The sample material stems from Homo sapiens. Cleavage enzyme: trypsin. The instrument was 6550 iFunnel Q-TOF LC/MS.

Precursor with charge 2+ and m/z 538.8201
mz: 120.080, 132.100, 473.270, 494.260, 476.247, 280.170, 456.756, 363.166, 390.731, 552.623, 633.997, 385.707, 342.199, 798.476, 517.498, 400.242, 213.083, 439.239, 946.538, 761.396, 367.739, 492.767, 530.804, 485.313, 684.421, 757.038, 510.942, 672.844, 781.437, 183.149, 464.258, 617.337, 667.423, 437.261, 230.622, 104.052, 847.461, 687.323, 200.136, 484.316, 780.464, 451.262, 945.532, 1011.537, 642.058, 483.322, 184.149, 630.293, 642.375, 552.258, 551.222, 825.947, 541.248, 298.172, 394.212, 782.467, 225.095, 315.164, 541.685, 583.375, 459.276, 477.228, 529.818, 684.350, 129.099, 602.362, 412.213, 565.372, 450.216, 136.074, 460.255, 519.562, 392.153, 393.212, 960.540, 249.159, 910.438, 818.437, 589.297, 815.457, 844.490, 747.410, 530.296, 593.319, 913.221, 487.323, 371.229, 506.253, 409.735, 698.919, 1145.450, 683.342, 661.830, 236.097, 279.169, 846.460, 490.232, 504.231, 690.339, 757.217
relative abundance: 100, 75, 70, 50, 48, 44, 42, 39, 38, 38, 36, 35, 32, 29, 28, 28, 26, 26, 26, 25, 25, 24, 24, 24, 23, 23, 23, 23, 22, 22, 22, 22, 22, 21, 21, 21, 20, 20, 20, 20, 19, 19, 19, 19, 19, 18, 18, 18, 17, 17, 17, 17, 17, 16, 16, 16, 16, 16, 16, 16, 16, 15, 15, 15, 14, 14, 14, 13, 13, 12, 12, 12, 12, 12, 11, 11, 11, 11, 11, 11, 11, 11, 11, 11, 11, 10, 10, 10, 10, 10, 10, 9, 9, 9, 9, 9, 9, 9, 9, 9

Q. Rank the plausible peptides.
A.
- LKEIVTNFL 99%

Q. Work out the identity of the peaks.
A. 132.100 -> y1 +L, 279.169 -> y2 +F, 393.212 -> y3 +N, 494.260 -> y4 +T, 593.319 -> y5 +V, 371.229 -> b3 +LKE, 484.316 -> b4 +I, 583.375 -> b5 +V, 684.421 -> b6 +T, 798.476 -> b7 +N, 945.532 -> b8 +F, 473.270 -> b8^2+, 476.247 -> y4-H2O, 477.228 -> y4-NH3, 818.437 -> y7-NH3, 946.538 -> y8-NH3, 565.372 -> b5-H2O, 780.464 -> b7-H2O, 781.437 -> b7-NH3, 390.731 -> b7-H2O^2+, 464.258 -> b8-H2O^2+, 529.818 -> precursor-H2O^2+, 530.296 -> precursor-NH3^2+, 315.164 -> int. VTN, 342.199 -> int. EIV, 363.166 -> int. TNF, 120.080 -> imm(F)

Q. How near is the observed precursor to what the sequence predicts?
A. The theoretical m/z is 538.8211, which gives an error of -1.9 ppm.

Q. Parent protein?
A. ATP synthase F(1) complex subunit alpha, mitochondrial (ATP5F1A, P25705), residues 540 to 548.

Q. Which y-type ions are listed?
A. y1, y2, y3, y4 and y5.

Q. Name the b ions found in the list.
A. b3, b4, b5, b6, b7 and b8.